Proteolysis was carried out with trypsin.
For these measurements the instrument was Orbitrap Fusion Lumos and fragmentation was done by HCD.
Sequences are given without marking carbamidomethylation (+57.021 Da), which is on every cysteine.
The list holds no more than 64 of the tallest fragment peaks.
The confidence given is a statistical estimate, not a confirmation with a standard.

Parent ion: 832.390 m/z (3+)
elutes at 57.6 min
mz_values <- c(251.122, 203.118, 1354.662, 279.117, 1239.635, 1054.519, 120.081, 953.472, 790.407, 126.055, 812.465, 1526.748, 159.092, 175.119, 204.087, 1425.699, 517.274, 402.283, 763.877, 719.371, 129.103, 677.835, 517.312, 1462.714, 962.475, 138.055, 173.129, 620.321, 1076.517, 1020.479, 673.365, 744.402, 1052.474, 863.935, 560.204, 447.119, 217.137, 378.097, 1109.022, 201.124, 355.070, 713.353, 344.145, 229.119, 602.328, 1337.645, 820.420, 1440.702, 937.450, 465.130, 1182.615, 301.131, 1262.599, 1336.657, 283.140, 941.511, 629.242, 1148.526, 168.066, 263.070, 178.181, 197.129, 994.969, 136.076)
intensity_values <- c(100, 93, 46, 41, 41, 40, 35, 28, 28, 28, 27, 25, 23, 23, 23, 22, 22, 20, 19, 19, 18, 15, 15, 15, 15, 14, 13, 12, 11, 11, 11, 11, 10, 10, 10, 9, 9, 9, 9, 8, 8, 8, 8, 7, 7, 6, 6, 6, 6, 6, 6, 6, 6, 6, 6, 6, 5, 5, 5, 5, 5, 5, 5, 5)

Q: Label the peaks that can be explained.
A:
120.081,immonium F
136.076,immonium Y
173.129,internal SI-CO
175.119,y1
201.124,internal SI
229.119,internal LD
251.122,a2
263.070,internal DM[+15.9949]
279.117,b2
344.145,internal LDD
378.097,internal DDM[+15.9949]
402.283,y3
465.130,internal DDM[+15.9949]S
517.312,y4
620.321,y11(2+)
677.835,y12(2+)
713.353,y13(2+)
719.371,y6
763.877,y14(2+)
790.407,y7
820.420,y15(2+)
863.935,y16(2+)
937.450,y17(2+)
953.472,y8
994.969,y18(2+)
1020.479,y19-CH4SO(2+)
1052.474,y19(2+)
1054.519,y9
1109.022,y20(2+)
1182.615,y10
1239.635,y11
1336.657,y12-H2O
1337.645,y12-NH3
1354.662,y12
1425.699,y13
1526.748,y14

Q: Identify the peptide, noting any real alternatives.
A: FMLDDM[+15.9949]SITAN[+0.9840]GKTYASDDVKR
ID confidence: very strong, 99%

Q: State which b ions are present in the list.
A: b2.

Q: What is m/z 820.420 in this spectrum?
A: m/z 820.420, ion y15(2+), the last 15 residues (ITANGKTYASDDVKR), charge 2+.